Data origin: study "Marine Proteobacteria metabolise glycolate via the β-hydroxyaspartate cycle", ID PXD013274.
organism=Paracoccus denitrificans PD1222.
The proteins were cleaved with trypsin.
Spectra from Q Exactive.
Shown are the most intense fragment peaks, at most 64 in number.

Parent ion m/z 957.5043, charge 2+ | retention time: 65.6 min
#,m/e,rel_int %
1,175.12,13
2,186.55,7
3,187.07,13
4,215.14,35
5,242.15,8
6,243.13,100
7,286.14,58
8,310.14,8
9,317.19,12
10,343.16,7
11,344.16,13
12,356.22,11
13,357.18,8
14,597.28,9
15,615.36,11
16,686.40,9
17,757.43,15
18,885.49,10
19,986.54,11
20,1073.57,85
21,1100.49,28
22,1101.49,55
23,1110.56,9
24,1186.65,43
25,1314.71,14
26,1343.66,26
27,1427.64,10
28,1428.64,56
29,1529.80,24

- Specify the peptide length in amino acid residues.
  Length: 19 residues.

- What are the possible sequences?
  DAVVSQQISTQAANAIAAR
Probability correct: 99%

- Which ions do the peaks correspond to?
    1073.57 y11
  286.14 b3
  1186.65 y12
  1529.80 y15
  757.43 y8
  1314.71 y13
  187.07 b2
  175.12 y1
  317.19 y3
  615.36 y6
  986.54 y10
  885.49 y9
  686.40 y7
  242.15 int. QI

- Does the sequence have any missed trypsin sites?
  There are none.

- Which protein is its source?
  DNA-3-methyladenine glycosylase II (Pden_3945, A1B917), residues 48 to 66.